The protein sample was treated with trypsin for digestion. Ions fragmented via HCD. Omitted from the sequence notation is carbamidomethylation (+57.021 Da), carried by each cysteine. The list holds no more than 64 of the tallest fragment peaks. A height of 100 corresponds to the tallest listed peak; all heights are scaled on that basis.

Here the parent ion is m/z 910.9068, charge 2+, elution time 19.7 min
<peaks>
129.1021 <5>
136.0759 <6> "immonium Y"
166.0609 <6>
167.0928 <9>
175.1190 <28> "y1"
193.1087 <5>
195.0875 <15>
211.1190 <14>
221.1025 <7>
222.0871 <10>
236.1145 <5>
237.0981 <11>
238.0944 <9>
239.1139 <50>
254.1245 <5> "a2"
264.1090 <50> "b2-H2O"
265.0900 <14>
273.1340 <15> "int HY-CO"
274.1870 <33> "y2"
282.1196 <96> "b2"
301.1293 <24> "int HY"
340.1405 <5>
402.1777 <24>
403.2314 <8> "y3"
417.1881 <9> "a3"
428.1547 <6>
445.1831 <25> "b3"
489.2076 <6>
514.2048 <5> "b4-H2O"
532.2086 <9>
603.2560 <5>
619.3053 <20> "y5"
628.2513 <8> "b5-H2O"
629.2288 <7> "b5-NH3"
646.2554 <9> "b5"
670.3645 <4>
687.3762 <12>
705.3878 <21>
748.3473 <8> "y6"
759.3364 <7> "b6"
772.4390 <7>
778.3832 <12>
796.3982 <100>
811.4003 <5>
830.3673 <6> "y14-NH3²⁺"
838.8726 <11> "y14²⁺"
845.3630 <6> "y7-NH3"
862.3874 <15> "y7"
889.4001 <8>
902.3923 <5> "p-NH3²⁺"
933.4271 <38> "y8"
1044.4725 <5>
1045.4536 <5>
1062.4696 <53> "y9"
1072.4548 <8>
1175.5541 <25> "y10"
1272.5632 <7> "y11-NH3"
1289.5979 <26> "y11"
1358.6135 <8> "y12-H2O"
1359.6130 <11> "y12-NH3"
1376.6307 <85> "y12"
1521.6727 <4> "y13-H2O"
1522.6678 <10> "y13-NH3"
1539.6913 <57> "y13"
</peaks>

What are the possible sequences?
{"[Carbamyl]-THYSNIEANESEEVR": "99%"}

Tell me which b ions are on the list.
b2, b3, b5 and b6.

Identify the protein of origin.
Calpain small subunit 1 (CAPNS1, P04632), residues 85 to 99.

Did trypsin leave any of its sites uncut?
No site was missed.

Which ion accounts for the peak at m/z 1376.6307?
m/z 1376.6307 is labelled y12, which refers to the last 12 residues (SNIEANESEEVR), charge 1+.